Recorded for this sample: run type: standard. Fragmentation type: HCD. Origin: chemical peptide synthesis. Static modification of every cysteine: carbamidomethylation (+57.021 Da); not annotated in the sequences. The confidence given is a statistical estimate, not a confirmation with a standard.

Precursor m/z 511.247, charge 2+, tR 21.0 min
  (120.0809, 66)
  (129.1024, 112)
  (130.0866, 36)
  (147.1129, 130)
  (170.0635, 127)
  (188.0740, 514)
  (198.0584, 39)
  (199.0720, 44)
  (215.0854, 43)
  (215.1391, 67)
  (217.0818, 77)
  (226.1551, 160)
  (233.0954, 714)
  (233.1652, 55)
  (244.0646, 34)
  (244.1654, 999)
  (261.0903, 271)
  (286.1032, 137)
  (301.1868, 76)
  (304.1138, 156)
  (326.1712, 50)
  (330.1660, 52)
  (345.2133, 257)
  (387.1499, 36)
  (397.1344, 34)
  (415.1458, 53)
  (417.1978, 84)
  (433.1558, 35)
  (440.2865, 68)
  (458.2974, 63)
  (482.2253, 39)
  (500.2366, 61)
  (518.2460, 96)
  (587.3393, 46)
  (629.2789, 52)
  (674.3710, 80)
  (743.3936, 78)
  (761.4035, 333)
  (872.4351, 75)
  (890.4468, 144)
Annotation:
mz,ion
129.1024,y1-H2O
130.0866,y1-NH3
147.1129,y1
199.0720,int. ES-H2O
215.1391,int. LT
217.0818,int. ES
226.1551,y2-H2O
233.0954,a2
244.1654,y2
261.0903,b2
286.1032,int. ESS-H2O
304.1138,int. ESS
330.1660,int. SEL
345.2133,y3
417.1978,int. SSEL
433.1558,int. ESSE
440.2865,y4-H2O
458.2974,y4
587.3393,y5
674.3710,y6
743.3936,y7-H2O
761.4035,y7
872.4351,y8-H2O
890.4468,y8
ID: MESSELTPK (99%)
Modified residues: none
Monoisotopic mass: 1020.4798 Da
Cleavages seen: 8 of 8
Neutral mass: 1020.479 Da
Stretches of unproven order: none